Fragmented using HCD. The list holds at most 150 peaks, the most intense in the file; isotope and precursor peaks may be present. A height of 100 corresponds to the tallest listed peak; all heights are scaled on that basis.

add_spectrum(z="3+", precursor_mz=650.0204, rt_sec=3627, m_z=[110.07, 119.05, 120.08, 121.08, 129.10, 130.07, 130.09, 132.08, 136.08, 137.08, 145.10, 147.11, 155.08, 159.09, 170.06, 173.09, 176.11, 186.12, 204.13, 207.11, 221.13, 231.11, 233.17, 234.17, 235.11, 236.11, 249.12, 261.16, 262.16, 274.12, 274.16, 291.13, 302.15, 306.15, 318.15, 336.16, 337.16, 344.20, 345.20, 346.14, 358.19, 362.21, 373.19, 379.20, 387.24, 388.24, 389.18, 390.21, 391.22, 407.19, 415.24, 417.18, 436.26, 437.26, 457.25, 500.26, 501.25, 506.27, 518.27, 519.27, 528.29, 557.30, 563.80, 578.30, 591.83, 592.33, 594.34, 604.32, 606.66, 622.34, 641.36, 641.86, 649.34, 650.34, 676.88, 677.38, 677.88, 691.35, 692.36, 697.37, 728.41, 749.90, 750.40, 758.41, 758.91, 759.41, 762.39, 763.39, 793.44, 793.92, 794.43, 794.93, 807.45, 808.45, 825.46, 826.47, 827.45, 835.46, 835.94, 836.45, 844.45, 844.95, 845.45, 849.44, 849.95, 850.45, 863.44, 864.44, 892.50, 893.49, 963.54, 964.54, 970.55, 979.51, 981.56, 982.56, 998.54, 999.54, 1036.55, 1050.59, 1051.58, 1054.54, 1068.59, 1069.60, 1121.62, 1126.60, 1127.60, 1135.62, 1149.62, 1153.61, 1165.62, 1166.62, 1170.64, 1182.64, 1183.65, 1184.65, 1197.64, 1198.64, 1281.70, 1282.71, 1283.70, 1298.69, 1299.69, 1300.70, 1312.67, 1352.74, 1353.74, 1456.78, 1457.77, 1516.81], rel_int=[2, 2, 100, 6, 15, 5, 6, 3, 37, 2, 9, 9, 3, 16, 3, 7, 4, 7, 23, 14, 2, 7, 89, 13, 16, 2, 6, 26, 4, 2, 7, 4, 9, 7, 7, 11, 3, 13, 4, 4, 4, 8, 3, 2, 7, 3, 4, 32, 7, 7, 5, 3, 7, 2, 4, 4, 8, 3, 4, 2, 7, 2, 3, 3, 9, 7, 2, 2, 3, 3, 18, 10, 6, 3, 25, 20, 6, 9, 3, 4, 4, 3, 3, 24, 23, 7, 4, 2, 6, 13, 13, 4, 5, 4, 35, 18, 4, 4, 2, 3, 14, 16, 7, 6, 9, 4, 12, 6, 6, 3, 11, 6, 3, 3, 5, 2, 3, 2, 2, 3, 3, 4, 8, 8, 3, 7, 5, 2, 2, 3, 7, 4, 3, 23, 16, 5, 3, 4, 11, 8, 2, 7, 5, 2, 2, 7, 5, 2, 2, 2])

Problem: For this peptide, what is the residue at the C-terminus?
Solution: It is lysine (K).

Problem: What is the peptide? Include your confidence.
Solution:
#1 LFTAYAVNSRPPLQWGK: almost certain, 99%

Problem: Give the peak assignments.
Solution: Imm-F at 120.08 | a2 at 233.17 | Imm-Y at 136.08 | y7 at 825.46 | y3 at 390.21 | b2 at 261.16 | y12++ at 676.88 | y13++ at 758.41 | y10 at 1182.64 | y2 at 204.13 | y13++ iso1 at 758.91 | y12++ iso1 at 677.38 | y7 iso1 at 826.47 | y11++ at 641.36 | internal-AY at 235.11 | y15++ iso1 at 844.95 | Imm-W at 159.09 | y10 iso1 at 1183.65 | y1-H2O at 129.10 | internal-AY-CO at 207.11 | y15++ at 844.45 | b3-H2O at 344.20 | y14++ iso1 at 794.43 | y14++ at 793.92 | a2 iso1 at 234.17 | b8-NH3 at 863.44 | internal-TAY at 336.16 | y11 at 1281.70 | y11++ iso1 at 641.86 | internal-TA-CO at 145.10 | y10++ at 591.83 | y1 at 147.11 | y9 at 1068.59 | y11 iso1 at 1282.71 | y9 iso1 at 1069.60 | y4-NH3 at 501.25 | b3 at 362.21 | y12 at 1352.74 | internal-PPLQ at 436.26 | y10++ iso1 at 592.33 | y15++ iso2 at 845.45 | internal-TA at 173.09 | internal-AYA at 306.15 | internal-TAYA at 407.19 | internal-TAY-H2O at 318.15 | y10-NH3 at 1165.62 | y3 iso1 at 391.22 | y13++ iso2 at 759.41 | internal-FT-H2O at 231.11 | y2-H2O at 186.12 | Imm-F iso1 at 121.08 | y12++ iso2 at 677.88 | internal-FT at 249.12 | y1-NH3 at 130.09 | y12 iso1 at 1353.74 | b4-H2O at 415.24 | y10 iso2 at 1184.65 | y8 at 981.56 | y6 at 728.41 | internal-VNSR at 457.25 | b3-H2O iso1 at 345.20 | b2 iso1 at 262.16 | y4-H2O at 500.26 | internal-NSR at 358.19 | y4 at 518.27 | y10-NH3 iso1 at 1166.62 | y14++ iso2 at 794.93 | internal-PPLQW at 622.34 | y9-H2O at 1050.59 | y3-NH3 at 373.19 | y13-NH3++ iso1 at 750.40 | y9-NH3 at 1051.58 | y13-NH3++ at 749.90 | internal-TA-H2O at 155.08 | b5-H2O at 578.30 | internal-TAY iso1 at 337.16 | y15-NH3++ at 835.94 | internal-AY iso1 at 236.11 | Imm-Y iso1 at 137.08 | y8 iso1 at 982.56 | internal-PPLQ iso1 at 437.26 | internal-FT-CO at 221.13

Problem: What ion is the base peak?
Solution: That's Imm-F at m/z 120.08, in other words the immonium ion of phenylalanine.

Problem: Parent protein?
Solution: ADP-ribosylhydrolase ARH1 (ADPRH, P54922), residues 177 to 193.